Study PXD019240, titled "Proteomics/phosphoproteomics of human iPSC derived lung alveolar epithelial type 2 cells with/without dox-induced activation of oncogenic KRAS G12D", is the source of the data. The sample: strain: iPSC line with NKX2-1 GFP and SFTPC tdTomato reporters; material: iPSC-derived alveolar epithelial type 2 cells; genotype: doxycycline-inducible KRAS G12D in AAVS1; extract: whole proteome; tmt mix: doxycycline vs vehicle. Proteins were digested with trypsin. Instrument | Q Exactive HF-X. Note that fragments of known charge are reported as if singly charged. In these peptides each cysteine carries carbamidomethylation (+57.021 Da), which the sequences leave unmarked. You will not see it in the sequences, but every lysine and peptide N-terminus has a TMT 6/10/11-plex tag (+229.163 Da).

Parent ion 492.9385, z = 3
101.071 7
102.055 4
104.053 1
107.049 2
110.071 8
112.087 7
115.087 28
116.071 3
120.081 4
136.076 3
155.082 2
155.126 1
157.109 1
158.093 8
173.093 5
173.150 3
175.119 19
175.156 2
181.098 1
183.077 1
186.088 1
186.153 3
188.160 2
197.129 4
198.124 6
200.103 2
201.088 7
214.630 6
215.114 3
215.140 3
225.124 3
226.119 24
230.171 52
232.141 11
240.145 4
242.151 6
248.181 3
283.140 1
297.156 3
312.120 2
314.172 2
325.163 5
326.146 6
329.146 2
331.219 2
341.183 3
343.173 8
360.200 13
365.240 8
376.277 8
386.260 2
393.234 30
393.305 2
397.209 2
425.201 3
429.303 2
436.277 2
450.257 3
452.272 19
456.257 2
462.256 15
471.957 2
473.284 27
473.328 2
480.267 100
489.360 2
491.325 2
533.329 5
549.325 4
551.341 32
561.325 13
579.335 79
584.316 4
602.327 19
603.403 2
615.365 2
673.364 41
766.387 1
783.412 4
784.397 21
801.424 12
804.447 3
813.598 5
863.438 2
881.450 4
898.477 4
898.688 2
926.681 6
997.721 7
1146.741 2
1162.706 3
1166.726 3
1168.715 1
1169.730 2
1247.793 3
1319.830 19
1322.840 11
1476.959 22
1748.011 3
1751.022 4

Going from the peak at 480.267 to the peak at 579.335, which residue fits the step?
The residue mass of valine (V) is 99.068, which matches the gap of 99.068.

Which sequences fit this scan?
YSVPQAELQGR [0.99]

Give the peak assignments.
175.119 -> y1 | 232.141 -> y2 | 360.200 -> y3 | 473.284 -> y4 | 602.327 -> y5 | 673.364 -> y6 | 801.424 -> y7 | 898.477 -> y8 | 393.234 -> b1 | 480.267 -> b2 | 579.335 -> b3 | 804.447 -> b5 | 157.109 -> y1-H2O | 158.093 -> y1-NH3 | 215.114 -> y2-NH3 | 343.173 -> y3-NH3 | 456.257 -> y4-NH3 | 584.316 -> y5-H2O | 783.412 -> y7-H2O | 784.397 -> y7-NH3 | 881.450 -> y8-NH3 | 462.256 -> b2-H2O | 561.325 -> b3-H2O | 365.240 -> a1 | 452.272 -> a2 | 551.341 -> a3 | 173.093 -> AE-CO internal | 183.077 -> AE-H2O internal | 186.088 -> QG internal | 197.129 -> VP internal | 198.124 -> PQ-CO internal | 200.103 -> QA internal | 201.088 -> AE internal | 226.119 -> PQ internal | 242.151 -> LQ internal | 297.156 -> PQA internal | 314.172 -> AEL internal | 329.146 -> QAE internal | 101.071 -> immonium Q | 102.055 -> immonium E | 112.087 -> immonium R-NH3 | 136.076 -> immonium Y | 230.171 -> cleaved tag

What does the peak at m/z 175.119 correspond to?
The identity of the m/z 175.119 peak is y1: the last residue (R), charge 1+.